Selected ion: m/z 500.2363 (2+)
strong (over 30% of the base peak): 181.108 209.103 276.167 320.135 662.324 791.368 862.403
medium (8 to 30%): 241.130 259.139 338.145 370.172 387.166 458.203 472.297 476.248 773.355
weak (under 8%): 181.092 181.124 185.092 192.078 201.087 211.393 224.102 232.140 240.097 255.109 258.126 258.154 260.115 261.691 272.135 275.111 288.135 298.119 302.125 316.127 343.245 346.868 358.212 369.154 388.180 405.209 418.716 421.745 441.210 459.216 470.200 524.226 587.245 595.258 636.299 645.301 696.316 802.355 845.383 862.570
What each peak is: 181.11 a2; 201.09 int AE; 209.10 b2; 258.13 int WA; 258.15 y2-H2O; 259.14 y2-NH3; 276.17 y2; 288.14 int EW-CO; 298.12 int EW-H2O; 316.13 int EW; 320.14 b3-H2O; 338.15 b3; 369.15 int AEW-H2O; 387.17 int AEW; 388.18 y3-NH3; 405.21 y3; 458.20 int AEWA; 459.22 y4-NH3; 476.25 y4; 524.23 b4; 595.26 b5; 645.30 y5-NH3; 662.32 y5; 773.36 y6-H2O; 791.37 y6; 845.38 y7-NH3; 862.40 y7
Peptide call: HAEWAETR (secure, 99%)
PTMs: none
Elemental formula: C43H62N14O14
Theoretical neutral mass: 998.4570 Da
Precursor error: +1.1 ppm
Explained intensity: 87%
Backbone bonds with an ion: 6 of 7
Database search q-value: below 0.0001
Taxon: Leishmania mexicana
Measured neutral mass: 998.458 Da

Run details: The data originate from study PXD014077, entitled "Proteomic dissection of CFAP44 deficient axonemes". The sample was taken from Leishmania mexicana MHOM/GT/2001/U1103. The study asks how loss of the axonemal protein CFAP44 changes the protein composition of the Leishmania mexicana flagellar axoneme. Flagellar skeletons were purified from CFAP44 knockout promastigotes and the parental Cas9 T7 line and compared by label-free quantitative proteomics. Experimental condition: strain: MHOM/GT/2001/U1103 Cas9 T7; material: flagellar skeletons (axonemes) of promastigotes; genotype: parental (Cas9 T7); extract: detergent- and salt-insoluble flagellar skeleton fraction. Protease used: trypsin. Fragment spectra were generated by HCD and measured on Q Exactive.